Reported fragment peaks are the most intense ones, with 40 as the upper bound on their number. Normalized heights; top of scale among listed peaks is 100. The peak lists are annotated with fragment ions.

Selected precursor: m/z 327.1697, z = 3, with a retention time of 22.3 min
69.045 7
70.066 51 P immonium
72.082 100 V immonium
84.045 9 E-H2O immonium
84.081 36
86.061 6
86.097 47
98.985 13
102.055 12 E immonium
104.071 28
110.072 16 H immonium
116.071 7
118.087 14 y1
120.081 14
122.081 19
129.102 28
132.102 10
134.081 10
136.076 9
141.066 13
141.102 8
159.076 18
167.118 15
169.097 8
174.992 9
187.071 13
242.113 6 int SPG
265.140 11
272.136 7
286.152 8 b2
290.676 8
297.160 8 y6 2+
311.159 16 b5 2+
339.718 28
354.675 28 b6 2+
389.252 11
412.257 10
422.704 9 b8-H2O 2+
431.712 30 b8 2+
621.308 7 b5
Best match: RETPHSPGV, 99%
Modified residues: none; Precursor mass error: -1.0 ppm; Share of listed intensity explained: 44%; Source protein: LIM domain and actin-binding protein 1 (LIMA1, Q9UHB6); Location: 485-493; Protein's organism: Homo sapiens; Observed mass: 978.487 Da

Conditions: The sample is from Homo sapiens. HLA class I peptides immunopurified from 1x10^9 cells with W6/32 antibody, eluted with 1% TFA, 5 kDa filtered; Reprosil C18-Aqua capillary column, 180 min 7-40% acetonitrile gradient, Q Exactive Plus data-dependent MS/MS. Protease digestion: not performed. Ions fragmented via HCD.